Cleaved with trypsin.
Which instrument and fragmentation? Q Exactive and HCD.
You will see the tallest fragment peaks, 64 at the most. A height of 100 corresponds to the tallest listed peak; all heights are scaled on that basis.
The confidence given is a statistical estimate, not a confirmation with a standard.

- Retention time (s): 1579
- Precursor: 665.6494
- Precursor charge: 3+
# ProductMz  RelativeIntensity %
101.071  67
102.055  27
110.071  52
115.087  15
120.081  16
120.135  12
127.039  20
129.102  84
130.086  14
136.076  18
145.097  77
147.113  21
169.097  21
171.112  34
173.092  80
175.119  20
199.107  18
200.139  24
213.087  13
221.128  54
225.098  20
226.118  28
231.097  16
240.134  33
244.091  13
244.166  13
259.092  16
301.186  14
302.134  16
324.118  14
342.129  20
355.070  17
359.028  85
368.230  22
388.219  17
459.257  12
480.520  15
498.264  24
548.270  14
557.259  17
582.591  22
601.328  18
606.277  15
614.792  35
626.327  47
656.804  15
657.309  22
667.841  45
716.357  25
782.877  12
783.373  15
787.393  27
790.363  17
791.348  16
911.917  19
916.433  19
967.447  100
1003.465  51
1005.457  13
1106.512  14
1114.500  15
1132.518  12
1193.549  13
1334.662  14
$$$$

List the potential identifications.
1. TAEETEPAAKPEDQPPER - 0.99

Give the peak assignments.
y8 (967.447) | b2 (173.092) | a2 (145.097) | imm(Q) (101.071) | y5 (626.327) | y12^2+ (667.841) | int PAA (240.134) | imm(E) (102.055) | y4 (498.264) | int PAAK (368.230) | int PED (342.129) | y1 (175.119) | y16^2+ (911.917) | b3 (302.134) | y14^2+ isotope (783.373) | y12 (1334.662) | y9^2+ (548.270) | int PED-18 (324.118) | y14^2+ (782.877)

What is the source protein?
Uncharacterized protein, isoform C (Dmel\CG30122, E1JGL8), residues 231 to 248; number of other genes with the same peptide: 3.

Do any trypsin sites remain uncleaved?
No, none.

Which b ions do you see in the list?
b2 and b3.

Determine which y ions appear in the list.
y1, y4, y5, y8, y9, y12, y14 and y16.